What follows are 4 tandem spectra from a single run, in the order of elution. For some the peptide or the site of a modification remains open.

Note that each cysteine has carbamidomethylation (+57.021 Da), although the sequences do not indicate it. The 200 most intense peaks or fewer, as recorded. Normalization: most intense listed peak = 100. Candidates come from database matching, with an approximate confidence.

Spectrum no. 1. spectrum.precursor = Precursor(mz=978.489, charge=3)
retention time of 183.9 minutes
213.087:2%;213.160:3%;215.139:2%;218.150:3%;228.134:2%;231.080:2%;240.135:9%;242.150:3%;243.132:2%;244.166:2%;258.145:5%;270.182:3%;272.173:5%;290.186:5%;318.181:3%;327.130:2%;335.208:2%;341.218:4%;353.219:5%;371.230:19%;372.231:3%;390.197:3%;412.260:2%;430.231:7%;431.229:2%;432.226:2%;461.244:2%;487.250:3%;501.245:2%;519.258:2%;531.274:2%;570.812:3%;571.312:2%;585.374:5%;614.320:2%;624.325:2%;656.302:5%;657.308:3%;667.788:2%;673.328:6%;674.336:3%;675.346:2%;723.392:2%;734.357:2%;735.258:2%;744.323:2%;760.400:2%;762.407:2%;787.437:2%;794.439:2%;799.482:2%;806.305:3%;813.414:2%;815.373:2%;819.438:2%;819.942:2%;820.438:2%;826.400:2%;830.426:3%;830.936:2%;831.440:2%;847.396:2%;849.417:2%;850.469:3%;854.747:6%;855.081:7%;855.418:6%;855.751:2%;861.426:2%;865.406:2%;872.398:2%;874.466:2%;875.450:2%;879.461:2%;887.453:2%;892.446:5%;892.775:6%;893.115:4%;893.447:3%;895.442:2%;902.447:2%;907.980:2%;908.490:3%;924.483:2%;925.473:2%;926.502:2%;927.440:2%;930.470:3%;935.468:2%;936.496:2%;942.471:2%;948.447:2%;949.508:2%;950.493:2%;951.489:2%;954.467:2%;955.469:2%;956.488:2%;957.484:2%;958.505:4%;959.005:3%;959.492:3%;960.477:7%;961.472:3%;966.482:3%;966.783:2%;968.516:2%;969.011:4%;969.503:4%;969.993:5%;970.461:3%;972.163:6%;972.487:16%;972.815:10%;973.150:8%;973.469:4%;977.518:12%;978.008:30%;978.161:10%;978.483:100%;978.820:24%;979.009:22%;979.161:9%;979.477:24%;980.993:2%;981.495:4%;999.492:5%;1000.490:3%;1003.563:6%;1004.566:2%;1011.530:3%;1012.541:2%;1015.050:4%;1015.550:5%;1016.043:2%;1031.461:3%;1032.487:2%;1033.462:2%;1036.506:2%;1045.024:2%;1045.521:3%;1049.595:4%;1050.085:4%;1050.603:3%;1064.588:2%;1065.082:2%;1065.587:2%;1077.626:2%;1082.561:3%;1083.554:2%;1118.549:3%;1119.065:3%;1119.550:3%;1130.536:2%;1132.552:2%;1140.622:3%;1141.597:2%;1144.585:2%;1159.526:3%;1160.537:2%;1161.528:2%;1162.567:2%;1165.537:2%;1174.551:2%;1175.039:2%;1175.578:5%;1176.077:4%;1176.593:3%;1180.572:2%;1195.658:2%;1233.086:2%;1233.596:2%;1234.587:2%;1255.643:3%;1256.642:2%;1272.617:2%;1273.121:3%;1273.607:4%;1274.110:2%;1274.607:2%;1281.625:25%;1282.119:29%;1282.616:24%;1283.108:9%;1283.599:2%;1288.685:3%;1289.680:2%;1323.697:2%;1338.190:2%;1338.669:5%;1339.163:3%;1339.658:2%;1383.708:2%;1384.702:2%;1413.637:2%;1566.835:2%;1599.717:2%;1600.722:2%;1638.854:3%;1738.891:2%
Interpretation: EKLPDNFQTAEYLQDHGFVDTIVPR with an M+1 precursor
Estimated probability: 99%
Monoisotopic mass: 2931.4403 Da; Backbone bonds with an ion: 16 of 24; Residues the ladder does not order: E1-K2, A10-E11, Y12-L13, G17-D20, T21-I22, P24-R25
Identified fragments: 272.173 is y2, 585.374 is y5, 1003.563 is y9, 1140.622 is y10, 570.812 is y10²⁺, 1255.643 is y11, 1383.708 is y12, 830.426 is y14²⁺, 930.470 is y16²⁺, 980.993 is y17²⁺, 1045.024 is y18²⁺, 1118.549 is y19²⁺, 1175.578 is y20²⁺, 1233.086 is y21²⁺, 854.747 is y22³⁺, 892.446 is y23³⁺, 258.145 is b2, 371.230 is b3, 972.487 is b8, 1273.607 is b11, 1174.551 is b20²⁺, 1281.625 is b22²⁺, 1036.506 is y18-NH3²⁺, 240.135 is b2-H2O, 353.219 is b3-H2O, 826.400 is b7-H2O, 954.467 is b8-H2O, 955.469 is b8-NH3, 1165.537 is b20-H2O²⁺, 1272.617 is b22-H2O²⁺, 972.163 is precursor-H2O³⁺, 978.161 is precursor³⁺, 327.130 is int. PDN, 372.231 is b3 13C, 571.312 is y10²⁺ 13C, 855.081 is y22³⁺ 13C, 855.418 is y22³⁺ 13C2, 855.751 is y22³⁺ 13C3, 892.775 is y23³⁺ 13C, 893.115 is y23³⁺ 13C2, 893.447 is y23³⁺ 13C3, 981.495 is y17²⁺ 13C, 1004.566 is y9 13C, 1045.521 is y18²⁺ 13C, 1176.077 is y20²⁺ 13C, 1233.596 is y21²⁺ 13C, 1256.642 is y11 13C, 1273.121 is b22-H2O²⁺ 13C, 1274.607 is b11 13C, 1282.119 is b22²⁺ 13C, 1282.616 is b22²⁺ 13C2, 1283.108 is b22²⁺ 13C3, 1384.702 is y12 13C

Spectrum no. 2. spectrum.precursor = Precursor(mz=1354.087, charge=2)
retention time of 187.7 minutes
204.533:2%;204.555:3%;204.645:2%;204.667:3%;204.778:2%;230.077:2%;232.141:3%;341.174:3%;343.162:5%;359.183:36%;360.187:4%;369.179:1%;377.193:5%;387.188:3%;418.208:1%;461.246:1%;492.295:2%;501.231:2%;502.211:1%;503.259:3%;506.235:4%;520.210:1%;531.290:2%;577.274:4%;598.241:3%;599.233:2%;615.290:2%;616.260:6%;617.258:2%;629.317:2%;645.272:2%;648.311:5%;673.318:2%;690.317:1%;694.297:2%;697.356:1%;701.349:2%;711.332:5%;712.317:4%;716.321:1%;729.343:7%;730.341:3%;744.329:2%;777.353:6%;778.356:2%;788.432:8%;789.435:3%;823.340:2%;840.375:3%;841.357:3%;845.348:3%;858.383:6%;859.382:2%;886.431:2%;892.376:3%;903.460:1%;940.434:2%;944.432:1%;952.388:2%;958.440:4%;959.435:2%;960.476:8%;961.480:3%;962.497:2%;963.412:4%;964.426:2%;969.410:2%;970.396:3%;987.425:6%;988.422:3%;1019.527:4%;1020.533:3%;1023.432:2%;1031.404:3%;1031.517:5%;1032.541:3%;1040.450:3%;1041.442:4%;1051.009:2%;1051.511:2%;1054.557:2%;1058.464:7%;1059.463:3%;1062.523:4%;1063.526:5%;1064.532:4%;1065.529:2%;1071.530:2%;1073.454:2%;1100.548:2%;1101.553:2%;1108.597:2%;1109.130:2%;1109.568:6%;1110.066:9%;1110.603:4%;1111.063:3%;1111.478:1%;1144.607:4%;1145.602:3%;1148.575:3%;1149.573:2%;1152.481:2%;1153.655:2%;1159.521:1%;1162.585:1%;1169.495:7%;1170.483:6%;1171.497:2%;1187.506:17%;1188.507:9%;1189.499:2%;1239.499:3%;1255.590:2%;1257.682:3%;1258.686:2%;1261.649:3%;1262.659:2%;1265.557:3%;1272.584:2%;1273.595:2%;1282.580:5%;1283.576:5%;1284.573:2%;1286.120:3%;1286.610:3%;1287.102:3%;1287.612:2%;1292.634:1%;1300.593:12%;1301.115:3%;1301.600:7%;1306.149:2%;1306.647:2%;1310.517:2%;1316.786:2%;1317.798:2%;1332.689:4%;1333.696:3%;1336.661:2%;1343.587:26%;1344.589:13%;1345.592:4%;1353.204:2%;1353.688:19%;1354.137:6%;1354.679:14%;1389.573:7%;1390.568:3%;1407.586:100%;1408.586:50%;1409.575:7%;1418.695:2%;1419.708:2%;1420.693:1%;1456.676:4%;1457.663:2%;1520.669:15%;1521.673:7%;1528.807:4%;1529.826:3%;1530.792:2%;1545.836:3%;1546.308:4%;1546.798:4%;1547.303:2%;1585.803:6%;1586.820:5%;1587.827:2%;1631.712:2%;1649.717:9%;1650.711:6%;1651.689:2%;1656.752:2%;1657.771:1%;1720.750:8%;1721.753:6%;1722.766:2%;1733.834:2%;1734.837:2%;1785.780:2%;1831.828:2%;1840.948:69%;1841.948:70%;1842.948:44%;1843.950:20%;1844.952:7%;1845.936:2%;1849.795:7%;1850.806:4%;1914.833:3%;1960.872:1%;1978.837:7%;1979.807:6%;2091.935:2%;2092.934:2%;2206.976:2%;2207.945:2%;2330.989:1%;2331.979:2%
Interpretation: NDLGTDIEEAEIPAEM[Oxidation]ADEAAEW[Oxidation]R
Estimated probability: 75%
Could also be: another sequence or form, 25%
Identified fragments: 377.193 is y2, 506.235 is y3, 577.274 is y4, 648.311 is y5, 777.353 is y6, 892.376 is y7, 963.412 is y8, 1239.499 is y10, 1407.586 is y12, 1520.669 is y13, 1649.717 is y14, 1720.750 is y15, 1849.795 is y16, 1978.837 is y17, 2091.935 is y18, 230.077 is b2, 343.162 is b3, 501.231 is b5, 616.260 is b6, 729.343 is b7, 858.383 is b8, 987.425 is b9, 1058.464 is b10, 1187.506 is b11, 1300.593 is b12, 2330.989 is b22, 359.183 is y2-H2O, 1343.587 is y12-CH4SO, 1389.573 is y12-H2O, 1456.676 is y13-CH4SO, 1631.712 is y14-H2O, 1656.752 is y15-CH4SO, 1914.833 is y17-CH4SO, 599.233 is b6-NH3, 711.332 is b7-H2O, 712.317 is b7-NH3, 840.375 is b8-H2O, 841.357 is b8-NH3, 969.410 is b9-H2O, 970.396 is b9-NH3, 1040.450 is b10-H2O, 1041.442 is b10-NH3, 1169.495 is b11-H2O, 1170.483 is b11-NH3, 1282.580 is b12-H2O, 701.349 is a7, 959.435 is a9, 387.188 is int. DLGT, 360.187 is y2-H2O 13C, 617.258 is b6 13C, 730.341 is b7 13C, 778.356 is y6 13C, 859.382 is b8 13C, 988.422 is b9 13C, 1059.463 is b10 13C, 1188.507 is b11 13C, 1283.576 is b12-H2O 13C, 1284.573 is b12-H2O 13C2, 1301.600 is b12 13C, 1344.589 is y12-CH4SO 13C, 1345.592 is y12-CH4SO 13C2, 1390.568 is y12-H2O 13C, 1408.586 is y12 13C, 1521.673 is y13 13C, 1650.711 is y14 13C, 1721.753 is y15 13C, 1722.766 is y15 13C2, 1850.806 is y16 13C, 2092.934 is y18 13C, 2331.979 is b22 13C

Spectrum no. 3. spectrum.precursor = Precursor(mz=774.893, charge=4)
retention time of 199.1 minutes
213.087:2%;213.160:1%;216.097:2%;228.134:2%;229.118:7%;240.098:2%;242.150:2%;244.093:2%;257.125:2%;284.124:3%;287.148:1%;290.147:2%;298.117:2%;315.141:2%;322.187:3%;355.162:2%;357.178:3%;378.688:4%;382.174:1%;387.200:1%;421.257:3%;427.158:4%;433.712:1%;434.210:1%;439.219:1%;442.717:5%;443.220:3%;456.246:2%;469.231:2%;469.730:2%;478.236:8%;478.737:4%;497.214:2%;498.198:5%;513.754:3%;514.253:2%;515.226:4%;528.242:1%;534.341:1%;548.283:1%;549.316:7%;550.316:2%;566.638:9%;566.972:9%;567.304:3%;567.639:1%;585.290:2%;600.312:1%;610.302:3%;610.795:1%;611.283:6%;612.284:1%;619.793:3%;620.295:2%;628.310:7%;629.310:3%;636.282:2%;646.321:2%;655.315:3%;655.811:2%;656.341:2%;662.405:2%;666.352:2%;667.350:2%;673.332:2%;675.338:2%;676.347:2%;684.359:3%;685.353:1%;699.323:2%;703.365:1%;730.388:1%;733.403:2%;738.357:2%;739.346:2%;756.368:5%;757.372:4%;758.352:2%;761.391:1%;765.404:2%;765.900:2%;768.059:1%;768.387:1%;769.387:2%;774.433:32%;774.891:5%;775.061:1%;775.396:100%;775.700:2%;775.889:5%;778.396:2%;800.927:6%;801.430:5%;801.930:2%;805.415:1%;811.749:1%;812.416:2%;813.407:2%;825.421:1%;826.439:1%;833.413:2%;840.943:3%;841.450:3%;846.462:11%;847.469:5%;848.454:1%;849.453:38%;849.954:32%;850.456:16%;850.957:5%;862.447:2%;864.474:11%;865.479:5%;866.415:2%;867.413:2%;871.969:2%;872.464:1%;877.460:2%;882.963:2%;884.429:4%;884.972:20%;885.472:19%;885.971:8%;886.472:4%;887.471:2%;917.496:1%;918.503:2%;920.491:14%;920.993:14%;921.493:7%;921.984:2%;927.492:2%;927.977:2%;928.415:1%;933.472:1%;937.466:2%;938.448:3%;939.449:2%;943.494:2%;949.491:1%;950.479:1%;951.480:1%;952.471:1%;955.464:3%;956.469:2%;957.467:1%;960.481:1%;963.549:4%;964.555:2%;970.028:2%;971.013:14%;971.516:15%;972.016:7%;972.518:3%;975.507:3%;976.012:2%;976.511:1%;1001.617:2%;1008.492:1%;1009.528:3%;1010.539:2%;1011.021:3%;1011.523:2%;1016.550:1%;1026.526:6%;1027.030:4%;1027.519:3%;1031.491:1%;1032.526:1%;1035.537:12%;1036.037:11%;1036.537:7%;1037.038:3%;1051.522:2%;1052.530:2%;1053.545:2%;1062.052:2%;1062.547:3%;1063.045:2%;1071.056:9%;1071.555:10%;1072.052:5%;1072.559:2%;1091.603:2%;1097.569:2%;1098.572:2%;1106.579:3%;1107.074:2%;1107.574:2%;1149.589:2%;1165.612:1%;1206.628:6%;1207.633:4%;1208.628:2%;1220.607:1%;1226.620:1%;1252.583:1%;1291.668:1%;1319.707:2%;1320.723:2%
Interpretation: QWEAIQQAAETAAPPVLLNRDEDFINR with an M+1 precursor
Estimated probability: 99%
Monoisotopic mass: 3094.5472 Da; Backbone bonds with an ion: 13 of 26; Residues the ladder does not order: Q1-A4, P15-L17, L18-D23, F24-R27
Identified fragments: 549.316 is y4, 646.321 is y10²⁺, 800.927 is y13²⁺, 849.453 is y14²⁺, 566.638 is y14³⁺, 884.972 is y15²⁺, 920.491 is y16²⁺, 971.013 is y17²⁺, 1035.537 is y18²⁺, 1071.056 is y19²⁺, 1106.579 is y20²⁺, 515.226 is b4, 628.310 is b5, 756.368 is b6, 884.429 is b7, 955.464 is b8, 840.943 is y14-NH3²⁺, 1026.526 is y18-H2O²⁺, 1062.052 is y19-H2O²⁺, 1062.547 is y19-NH3²⁺, 1097.569 is y20-H2O²⁺, 298.117 is b2-NH3, 427.158 is b3-NH3, 497.214 is b4-H2O, 498.198 is b4-NH3, 610.302 is b5-H2O, 611.283 is b5-NH3, 738.357 is b6-H2O, 739.346 is b6-NH3, 866.415 is b7-H2O, 1008.492 is b9-H2O, 287.148 is a2, 600.312 is a5, 1032.526 is precursor³⁺, 213.160 is int. VL, 228.134 is int. LN, 242.150 is int. IQ, 257.125 is int. QQ, 550.316 is y4 13C, 566.972 is y14³⁺ 13C, 567.304 is y14³⁺ 13C2, 567.639 is y14³⁺ 13C3, 612.284 is b5-NH3 13C, 629.310 is b5 13C, 757.372 is b6 13C, 801.430 is y13²⁺ 13C, 801.930 is y13²⁺ 13C2, 841.450 is y14-NH3²⁺ 13C, 849.954 is y14²⁺ 13C, 850.456 is y14²⁺ 13C2, 850.957 is y14²⁺ 13C3, 867.413 is b7-H2O 13C, 885.472 is y15²⁺ 13C, 885.971 is y15²⁺ 13C2, 886.472 is y15²⁺ 13C3, 920.993 is y16²⁺ 13C, 921.493 is y16²⁺ 13C2, 956.469 is b8 13C, 957.467 is b8 13C2, 971.516 is y17²⁺ 13C, 972.016 is y17²⁺ 13C2, 972.518 is y17²⁺ 13C3, 1027.030 is y18-H2O²⁺ 13C, 1036.037 is y18²⁺ 13C, 1036.537 is y18²⁺ 13C2, 1037.038 is y18²⁺ 13C3, 1063.045 is y19-NH3²⁺ 13C, 1071.555 is y19²⁺ 13C, 1072.052 is y19²⁺ 13C2, 1072.559 is y19²⁺ 13C3, 1107.074 is y20²⁺ 13C, 1107.574 is y20²⁺ 13C2

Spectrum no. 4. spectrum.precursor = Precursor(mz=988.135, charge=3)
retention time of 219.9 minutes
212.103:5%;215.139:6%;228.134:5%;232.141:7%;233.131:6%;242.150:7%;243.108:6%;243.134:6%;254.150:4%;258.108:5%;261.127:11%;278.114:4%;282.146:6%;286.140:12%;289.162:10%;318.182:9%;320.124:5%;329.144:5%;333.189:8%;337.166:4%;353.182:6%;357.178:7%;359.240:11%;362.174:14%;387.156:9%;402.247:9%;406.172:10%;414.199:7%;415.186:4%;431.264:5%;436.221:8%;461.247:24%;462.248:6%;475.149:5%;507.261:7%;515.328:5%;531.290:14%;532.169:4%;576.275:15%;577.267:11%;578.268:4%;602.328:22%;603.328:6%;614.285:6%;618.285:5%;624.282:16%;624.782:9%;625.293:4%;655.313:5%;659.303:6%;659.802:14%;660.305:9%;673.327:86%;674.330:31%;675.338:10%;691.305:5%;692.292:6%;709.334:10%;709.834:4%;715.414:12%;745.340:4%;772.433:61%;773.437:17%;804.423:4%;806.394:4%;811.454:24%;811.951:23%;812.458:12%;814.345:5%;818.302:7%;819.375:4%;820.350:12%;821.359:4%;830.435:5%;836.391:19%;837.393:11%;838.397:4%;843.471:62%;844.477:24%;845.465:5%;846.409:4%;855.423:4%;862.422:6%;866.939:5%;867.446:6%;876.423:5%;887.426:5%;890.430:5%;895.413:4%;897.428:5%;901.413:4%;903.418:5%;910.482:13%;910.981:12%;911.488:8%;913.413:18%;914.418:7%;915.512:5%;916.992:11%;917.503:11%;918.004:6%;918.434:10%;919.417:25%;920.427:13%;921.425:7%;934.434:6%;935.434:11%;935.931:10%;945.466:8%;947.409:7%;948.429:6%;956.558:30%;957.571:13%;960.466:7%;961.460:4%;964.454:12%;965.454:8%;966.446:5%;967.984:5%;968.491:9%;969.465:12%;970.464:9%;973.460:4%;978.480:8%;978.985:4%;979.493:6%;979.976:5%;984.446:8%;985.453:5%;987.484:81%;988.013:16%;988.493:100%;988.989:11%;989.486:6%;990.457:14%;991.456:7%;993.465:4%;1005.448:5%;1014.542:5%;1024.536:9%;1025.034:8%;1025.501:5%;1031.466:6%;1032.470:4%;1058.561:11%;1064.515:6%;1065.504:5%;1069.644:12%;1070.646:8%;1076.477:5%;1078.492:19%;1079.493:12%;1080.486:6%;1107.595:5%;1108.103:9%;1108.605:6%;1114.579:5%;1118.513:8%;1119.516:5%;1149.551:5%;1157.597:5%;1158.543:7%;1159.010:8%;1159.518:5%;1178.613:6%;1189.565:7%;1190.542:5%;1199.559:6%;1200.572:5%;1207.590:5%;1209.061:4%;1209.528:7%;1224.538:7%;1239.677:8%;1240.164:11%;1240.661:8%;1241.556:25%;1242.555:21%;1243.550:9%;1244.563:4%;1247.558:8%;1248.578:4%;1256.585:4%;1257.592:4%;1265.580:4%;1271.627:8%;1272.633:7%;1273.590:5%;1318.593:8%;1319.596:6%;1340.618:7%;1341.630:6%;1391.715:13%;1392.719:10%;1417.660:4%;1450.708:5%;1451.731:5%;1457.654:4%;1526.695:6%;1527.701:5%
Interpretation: M[Dioxidation]ITYCLVAGGTGPM[Oxidation]DDYLIAGLAEINR
Estimated probability: 30%
Could also be: another sequence or form, 70%
Identified fragments: 289.162 is y2, 402.247 is y3, 531.290 is y4, 602.328 is y5, 715.414 is y6, 772.433 is y7, 843.471 is y8, 956.558 is y9, 1069.644 is y10, 1025.501 is y20²⁺, 862.422 is y24³⁺, 814.345 is b6, 913.413 is b7, 984.446 is b8, 1199.559 is b11, 1256.585 is b12, 895.413 is b7-H2O, 228.134 is int. VAG, 242.150 is int. IAG, 357.178 is int. EIN, 475.149 is int. PM[Oxidation]DD, 603.328 is y5 13C, 773.437 is y7 13C, 844.477 is y8 13C, 914.418 is b7 13C, 985.453 is b8 13C, 1070.646 is y10 13C, 1200.572 is b11 13C, 1257.592 is b12 13C

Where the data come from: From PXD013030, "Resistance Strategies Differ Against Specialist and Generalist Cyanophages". Proteolysis: trypsin. These are HCD spectra acquired on Q Exactive.